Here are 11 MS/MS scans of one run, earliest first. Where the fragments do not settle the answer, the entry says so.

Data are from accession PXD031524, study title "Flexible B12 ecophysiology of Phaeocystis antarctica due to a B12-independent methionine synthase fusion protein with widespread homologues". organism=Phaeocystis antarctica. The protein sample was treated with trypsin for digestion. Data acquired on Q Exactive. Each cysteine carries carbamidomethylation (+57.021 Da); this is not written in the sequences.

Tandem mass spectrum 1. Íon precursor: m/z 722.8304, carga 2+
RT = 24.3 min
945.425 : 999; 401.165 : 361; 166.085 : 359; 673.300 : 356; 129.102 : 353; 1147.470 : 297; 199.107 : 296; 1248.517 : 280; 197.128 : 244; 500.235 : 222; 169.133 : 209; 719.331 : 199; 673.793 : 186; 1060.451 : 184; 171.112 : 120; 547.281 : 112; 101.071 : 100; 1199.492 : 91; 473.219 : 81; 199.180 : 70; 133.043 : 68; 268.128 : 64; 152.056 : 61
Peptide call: VPTSDPEGDESVGR (0.99)
Fragment matches: y5 = 547.281 | y7 +GD = 719.331 | y9 +PE = 945.425 | y9++ = 473.219 | y10 +D = 1060.451 | y11 +S = 1147.470 | y12 +T = 1248.517 | y13++ +P = 673.300 | b2 +VP = 197.128 | b5 +TSD = 500.235 | a2 = 169.133 | int PT-CO = 171.112 | int PT = 199.107 | int PTSD = 401.165

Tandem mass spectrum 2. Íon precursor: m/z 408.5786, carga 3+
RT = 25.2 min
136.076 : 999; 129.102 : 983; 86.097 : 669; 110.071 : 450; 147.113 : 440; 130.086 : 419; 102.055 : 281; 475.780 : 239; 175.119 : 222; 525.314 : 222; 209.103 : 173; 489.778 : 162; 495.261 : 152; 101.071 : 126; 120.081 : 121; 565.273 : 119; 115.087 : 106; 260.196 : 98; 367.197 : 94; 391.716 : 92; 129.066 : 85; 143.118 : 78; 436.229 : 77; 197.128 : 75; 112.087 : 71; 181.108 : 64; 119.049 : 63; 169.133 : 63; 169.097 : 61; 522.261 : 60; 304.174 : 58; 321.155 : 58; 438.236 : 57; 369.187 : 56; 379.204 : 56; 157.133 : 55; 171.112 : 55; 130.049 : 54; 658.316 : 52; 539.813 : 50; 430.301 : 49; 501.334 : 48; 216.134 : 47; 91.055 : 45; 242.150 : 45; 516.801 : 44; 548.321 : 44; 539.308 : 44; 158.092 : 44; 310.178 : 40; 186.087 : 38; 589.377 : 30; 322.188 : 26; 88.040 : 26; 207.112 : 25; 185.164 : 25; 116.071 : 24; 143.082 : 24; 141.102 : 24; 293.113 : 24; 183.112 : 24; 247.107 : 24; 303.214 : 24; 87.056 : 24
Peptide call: RPDGSLRPVVK (0.90)
Fragment matches: y1 +K = 147.113 | b3 +RPD = 369.187 | b7++ = 391.716 | b9++ +PV = 489.778 | b10++ +V = 539.308 | y1-H2O = 129.102 | y1-NH3 = 130.086 | imm L/I = 86.097 | imm D = 88.040 | imm R-NH3 = 112.087 | b10++ isotope = 539.813

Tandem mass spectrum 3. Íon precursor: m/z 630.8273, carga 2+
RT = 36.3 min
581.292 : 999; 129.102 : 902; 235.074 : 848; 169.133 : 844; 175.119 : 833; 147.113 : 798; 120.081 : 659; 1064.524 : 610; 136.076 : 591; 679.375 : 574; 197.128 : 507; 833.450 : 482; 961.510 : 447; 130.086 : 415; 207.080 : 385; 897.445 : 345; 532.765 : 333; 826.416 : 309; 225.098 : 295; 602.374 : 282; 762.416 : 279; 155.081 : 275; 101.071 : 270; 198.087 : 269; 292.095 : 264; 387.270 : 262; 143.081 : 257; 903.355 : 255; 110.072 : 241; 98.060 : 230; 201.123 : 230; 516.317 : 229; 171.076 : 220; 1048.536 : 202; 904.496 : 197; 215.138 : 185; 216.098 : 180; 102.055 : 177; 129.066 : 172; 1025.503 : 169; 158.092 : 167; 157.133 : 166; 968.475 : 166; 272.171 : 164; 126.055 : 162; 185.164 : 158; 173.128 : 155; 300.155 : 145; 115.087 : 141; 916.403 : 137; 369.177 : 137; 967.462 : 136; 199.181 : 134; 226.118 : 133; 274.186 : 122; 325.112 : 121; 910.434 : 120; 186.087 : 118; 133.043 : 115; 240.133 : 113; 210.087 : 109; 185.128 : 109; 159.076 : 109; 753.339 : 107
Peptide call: VPPGVDESAYVK (0.90)
Fragment matches: y1 +K = 147.113 | y10 = 1064.524 | y10++ = 532.765 | y11++ +P = 581.292 | b2 +VP = 197.128 | y1-H2O = 129.102 | y1-NH3 = 130.086 | a2 = 169.133 | int PGVD = 369.177 | imm E = 102.055 | imm Y = 136.076
Probable co-eluting peptide: M[+15.9949]SGAAM[+15.9949]YELVR (2+, m/z 630.29): y1 = 175.119 | b2 = 235.074 | y2 = 274.186 | b3 = 292.095 | y3 = 387.270 | y4 = 516.317 | y5 = 679.375 | y6 = 826.416 | y7 = 897.445 | y9 = 1025.503

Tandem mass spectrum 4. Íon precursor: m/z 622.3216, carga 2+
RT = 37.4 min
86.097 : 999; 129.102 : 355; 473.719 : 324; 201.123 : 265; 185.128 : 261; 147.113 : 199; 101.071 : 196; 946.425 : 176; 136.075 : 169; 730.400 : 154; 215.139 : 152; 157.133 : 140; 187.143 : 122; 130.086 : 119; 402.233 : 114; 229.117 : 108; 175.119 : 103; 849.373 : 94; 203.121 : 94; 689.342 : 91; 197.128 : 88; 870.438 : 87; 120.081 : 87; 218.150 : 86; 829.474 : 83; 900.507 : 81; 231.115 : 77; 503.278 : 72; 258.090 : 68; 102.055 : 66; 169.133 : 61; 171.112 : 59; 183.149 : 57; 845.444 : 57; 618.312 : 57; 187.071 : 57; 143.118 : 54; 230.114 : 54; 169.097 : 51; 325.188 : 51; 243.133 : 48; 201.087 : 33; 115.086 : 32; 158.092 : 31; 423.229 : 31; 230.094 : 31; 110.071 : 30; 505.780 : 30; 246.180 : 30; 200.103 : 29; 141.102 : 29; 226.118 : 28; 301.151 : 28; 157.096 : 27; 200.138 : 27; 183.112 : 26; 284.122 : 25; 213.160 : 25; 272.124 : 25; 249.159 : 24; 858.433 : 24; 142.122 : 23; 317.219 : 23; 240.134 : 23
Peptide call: ALIPCADTPSAK (0.99)
Fragment matches: y1 +K = 147.113 | y2 +A = 218.150 | y4 +PS = 402.233 | y5 +T = 503.278 | y6 +D = 618.312 | y7 +A = 689.342 | y8 +C = 849.373 | y9 +P = 946.425 | y9++ = 473.719 | b2 +AL = 185.128 | y1-H2O = 129.102 | y1-NH3 = 130.086 | y2-H2O = 200.138 | y2-NH3 = 201.123 | a2 = 157.133 | int AD = 187.071 | int PC-CO = 230.094 | int PC = 258.090 | imm L/I = 86.097

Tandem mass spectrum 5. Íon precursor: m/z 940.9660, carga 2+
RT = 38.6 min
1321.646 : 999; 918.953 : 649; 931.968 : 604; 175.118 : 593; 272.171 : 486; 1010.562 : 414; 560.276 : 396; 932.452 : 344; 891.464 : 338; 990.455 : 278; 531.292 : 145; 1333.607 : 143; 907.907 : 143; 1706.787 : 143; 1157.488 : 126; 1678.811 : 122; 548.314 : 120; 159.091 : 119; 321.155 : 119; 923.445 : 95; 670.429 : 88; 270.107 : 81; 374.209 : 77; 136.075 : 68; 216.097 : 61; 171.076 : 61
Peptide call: AGSSTRPGFEGGQTPLYR (0.90)
Fragment matches: y1 +R = 175.118 | y4 +PLY = 548.314 | y8 = 891.464 | y12 = 1321.646 | b3 +AGS = 216.097 | b6 +STR = 560.276 | b10 = 990.455 | b14 = 1333.607 | y2-NH3 = 321.155 | y4-NH3 = 531.292 | parent-NH3++ = 932.452 | int PLY = 374.209 | imm Y = 136.075

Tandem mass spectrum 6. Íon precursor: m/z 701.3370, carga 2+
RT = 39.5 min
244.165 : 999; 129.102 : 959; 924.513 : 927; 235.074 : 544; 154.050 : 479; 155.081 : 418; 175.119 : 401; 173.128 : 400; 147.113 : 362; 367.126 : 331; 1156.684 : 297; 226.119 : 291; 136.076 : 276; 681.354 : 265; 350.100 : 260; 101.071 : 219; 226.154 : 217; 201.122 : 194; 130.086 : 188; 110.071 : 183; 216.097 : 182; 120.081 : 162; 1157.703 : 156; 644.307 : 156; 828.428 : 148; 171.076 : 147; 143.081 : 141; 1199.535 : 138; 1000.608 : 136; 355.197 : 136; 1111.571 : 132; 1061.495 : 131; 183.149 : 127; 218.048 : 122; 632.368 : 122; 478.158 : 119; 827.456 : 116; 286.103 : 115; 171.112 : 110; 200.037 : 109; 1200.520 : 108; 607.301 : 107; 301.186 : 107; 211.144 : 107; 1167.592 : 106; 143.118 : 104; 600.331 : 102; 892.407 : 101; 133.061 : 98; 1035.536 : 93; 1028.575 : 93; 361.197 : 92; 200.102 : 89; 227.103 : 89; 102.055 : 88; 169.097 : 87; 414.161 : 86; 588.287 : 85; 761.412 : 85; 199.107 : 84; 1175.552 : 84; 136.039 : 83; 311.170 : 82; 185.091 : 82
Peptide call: SM[+15.9949]DQPGGLGGLEPK (0.99)
Fragment matches: y1 +K = 147.113 | y2 +P = 244.165 | y6 = 600.331 | y9 +GGL = 827.456 | y10 +P = 924.513 | y12 +DQ = 1167.592 | b2 +SM[+15.9949] = 235.074 | b3 +D = 350.100 | b4 +Q = 478.158 | y1-H2O = 129.102 | y1-NH3 = 130.086 | y2-H2O = 226.154 | y3-H2O = 355.197 | y11-NH3 = 1035.536 | b2-CH4SO = 171.076 | b3-CH4SO = 286.103 | b4-CH4SO = 414.161 | imm Q = 101.071 | imm E = 102.055

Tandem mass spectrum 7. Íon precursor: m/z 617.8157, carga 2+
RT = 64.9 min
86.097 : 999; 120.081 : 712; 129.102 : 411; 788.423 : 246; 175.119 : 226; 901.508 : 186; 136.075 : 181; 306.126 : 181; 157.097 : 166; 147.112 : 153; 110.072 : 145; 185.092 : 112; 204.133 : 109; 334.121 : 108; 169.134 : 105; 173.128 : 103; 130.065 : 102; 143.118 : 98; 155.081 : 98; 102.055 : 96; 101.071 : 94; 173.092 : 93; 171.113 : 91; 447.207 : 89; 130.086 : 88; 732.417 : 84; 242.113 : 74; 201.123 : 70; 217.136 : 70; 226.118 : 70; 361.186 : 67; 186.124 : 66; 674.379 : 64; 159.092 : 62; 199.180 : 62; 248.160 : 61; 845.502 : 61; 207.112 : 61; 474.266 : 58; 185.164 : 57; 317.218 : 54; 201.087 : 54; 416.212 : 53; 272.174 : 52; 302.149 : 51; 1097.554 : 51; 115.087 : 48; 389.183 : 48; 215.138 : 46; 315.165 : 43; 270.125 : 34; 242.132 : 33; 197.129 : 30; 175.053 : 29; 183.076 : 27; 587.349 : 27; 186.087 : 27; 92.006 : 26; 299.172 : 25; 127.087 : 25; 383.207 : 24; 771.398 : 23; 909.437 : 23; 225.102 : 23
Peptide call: M[+15.9949]WINSLGIER (0.99)
Fragment matches: y1 +R = 175.119 | y4 +GIE = 474.266 | y5 +L = 587.349 | y6 +S = 674.379 | y7 +N = 788.423 | y8 +I = 901.508 | b2 +M[+15.9949]W = 334.121 | b3 +I = 447.207 | y7-NH3 = 771.398 | b2-CH4SO = 270.125 | b3-CH4SO = 383.207 | a2 = 306.126 | int INS = 315.165 | imm L/I = 86.097 | imm E = 102.055 | imm W = 159.092

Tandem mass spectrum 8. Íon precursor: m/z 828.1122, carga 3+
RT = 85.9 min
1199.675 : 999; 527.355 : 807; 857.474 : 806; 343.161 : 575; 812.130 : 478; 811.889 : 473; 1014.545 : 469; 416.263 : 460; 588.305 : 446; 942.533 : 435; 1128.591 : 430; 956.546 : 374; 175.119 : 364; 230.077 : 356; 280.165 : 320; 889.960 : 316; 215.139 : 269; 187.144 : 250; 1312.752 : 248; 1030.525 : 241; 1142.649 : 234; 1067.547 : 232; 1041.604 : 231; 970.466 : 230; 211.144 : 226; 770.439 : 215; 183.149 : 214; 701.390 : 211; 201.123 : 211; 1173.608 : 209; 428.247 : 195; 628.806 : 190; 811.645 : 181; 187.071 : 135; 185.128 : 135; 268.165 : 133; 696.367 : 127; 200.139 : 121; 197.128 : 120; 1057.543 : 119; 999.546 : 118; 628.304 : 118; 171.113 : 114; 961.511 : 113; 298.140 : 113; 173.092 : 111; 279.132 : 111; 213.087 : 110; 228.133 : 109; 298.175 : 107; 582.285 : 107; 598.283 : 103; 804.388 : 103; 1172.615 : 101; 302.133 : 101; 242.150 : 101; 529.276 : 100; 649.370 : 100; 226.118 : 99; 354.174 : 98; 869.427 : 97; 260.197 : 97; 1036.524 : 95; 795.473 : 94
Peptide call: IAAGEMLGGSTPVTLQVSGADPAVLK (0.60)
Fragment matches: y2 +LK = 260.197 | y5 +PAV = 527.355 | y8 +GAD = 770.439 | y9 +S = 857.474 | y10 +V = 956.546 | b2 +IA = 185.128 | b11-H2O = 970.466

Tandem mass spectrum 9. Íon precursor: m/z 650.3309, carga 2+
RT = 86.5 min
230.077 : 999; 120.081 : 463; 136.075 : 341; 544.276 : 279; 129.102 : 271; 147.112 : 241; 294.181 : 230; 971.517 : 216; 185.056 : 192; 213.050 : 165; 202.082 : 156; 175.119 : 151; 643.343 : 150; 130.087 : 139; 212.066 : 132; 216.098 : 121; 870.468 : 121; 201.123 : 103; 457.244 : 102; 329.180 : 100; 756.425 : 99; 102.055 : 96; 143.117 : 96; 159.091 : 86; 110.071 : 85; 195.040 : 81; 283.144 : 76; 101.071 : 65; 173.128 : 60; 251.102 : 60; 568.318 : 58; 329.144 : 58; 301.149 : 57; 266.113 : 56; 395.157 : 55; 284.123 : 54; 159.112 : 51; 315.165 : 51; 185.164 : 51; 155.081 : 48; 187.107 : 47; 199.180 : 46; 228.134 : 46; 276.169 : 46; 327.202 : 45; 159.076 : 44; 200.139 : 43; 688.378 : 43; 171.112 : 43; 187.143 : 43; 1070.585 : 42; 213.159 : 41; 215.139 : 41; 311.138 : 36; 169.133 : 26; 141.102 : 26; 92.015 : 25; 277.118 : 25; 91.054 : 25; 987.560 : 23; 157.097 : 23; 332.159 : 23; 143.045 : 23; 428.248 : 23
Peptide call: DNVTNLVSYFK (0.99)
Fragment matches: y1 +K = 147.112 | y2 +F = 294.181 | y3 +Y = 457.244 | y4 +S = 544.276 | y5 +V = 643.343 | y6 +L = 756.425 | y7 +N = 870.468 | y8 +T = 971.517 | y9 +V = 1070.585 | b2 +DN = 230.077 | b3 +V = 329.144 | y1-H2O = 129.102 | y1-NH3 = 130.087 | y2-H2O = 276.169 | b2-H2O = 212.066 | b2-NH3 = 213.050 | a2 = 202.082 | a3 = 301.149 | int VS-CO = 159.112 | int VT-CO = 173.128 | int LV-CO = 185.164 | int VS = 187.107 | int NL-CO = 200.139 | int VT = 201.123 | int LV = 213.159 | int TN = 216.098 | int NL = 228.134 | int SY = 251.102 | int YF-CO = 283.144 | int YF = 311.138 | int NVT = 315.165 | int NLV = 327.202 | int TNL = 329.180 | int VTNL = 428.248 | imm F = 120.081 | imm Y = 136.075

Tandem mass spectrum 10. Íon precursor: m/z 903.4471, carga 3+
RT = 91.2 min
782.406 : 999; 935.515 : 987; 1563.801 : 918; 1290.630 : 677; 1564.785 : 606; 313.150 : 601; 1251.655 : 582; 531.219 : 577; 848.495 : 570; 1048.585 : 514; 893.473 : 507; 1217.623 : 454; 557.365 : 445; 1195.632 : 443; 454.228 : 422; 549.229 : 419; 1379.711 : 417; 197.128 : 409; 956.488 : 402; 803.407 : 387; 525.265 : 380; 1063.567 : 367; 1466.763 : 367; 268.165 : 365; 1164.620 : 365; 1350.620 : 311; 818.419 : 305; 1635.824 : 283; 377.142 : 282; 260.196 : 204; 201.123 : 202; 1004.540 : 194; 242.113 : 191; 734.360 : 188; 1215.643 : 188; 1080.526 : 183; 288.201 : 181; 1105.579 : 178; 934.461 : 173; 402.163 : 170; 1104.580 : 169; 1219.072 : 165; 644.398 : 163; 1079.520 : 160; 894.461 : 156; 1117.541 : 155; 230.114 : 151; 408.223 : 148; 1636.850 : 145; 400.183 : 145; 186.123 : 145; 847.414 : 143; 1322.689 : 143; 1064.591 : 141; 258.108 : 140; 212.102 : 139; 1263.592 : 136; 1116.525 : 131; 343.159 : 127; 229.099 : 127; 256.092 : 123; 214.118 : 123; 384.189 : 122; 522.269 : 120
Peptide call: GDTAGFPVAADAPNTQM[+15.9949]LSGFSPSLLK (0.90)
Fragment matches: y2 +LK = 260.196 | y5 +PSL = 557.365 | y6 +S = 644.398 | y8 +GF = 848.495 | y9 +S = 935.515 | y10 +L = 1048.585 | y11 +M[+15.9949] = 1195.632 | y15 = 1635.824 | y15++ = 818.419 | b5 = 402.163 | b6 +F = 549.229 | b3-H2O = 256.092 | b6-H2O = 531.219 | int TAG-H2O = 212.102 | int TAG = 230.114 | int AAD = 258.108 | int PVA = 268.165 | int PNT = 313.150 | int PVAAD = 454.228 | int PVAADA = 525.265

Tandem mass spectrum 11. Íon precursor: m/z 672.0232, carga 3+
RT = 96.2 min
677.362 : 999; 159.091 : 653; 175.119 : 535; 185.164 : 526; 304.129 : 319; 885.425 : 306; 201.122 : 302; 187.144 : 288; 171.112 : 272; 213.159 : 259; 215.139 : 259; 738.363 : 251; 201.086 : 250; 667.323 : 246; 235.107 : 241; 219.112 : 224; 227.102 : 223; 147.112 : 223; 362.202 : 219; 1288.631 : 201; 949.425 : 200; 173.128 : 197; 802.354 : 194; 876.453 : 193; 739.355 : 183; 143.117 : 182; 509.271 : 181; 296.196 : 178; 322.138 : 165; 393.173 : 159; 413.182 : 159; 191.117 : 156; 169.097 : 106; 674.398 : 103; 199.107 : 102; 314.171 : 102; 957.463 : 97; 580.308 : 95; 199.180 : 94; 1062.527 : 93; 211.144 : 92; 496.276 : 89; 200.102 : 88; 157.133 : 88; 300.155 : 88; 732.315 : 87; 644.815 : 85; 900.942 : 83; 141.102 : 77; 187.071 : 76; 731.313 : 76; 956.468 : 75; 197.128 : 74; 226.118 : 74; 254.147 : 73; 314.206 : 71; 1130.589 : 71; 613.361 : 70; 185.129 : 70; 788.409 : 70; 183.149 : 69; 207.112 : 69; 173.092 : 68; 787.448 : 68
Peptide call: LVTVAEIPEWAQPAFGGTK (0.99)
Fragment matches: y1 +K = 147.112 | y4 +GGT = 362.202 | y5 +F = 509.271 | y6 +A = 580.308 | y7 +P = 677.362 | y9 +AQ = 876.453 | y10 +W = 1062.527 | y12 +PE = 1288.631 | y12++ = 644.815 | b2 +LV = 213.159 | b3 +T = 314.206 | b6 +VAE = 613.361 | y4-NH3++ = 173.092 | b3-H2O = 296.196 | a2 = 185.164 | int VAE = 300.155 | int AEI = 314.171 | int PEW = 413.182 | imm W = 159.091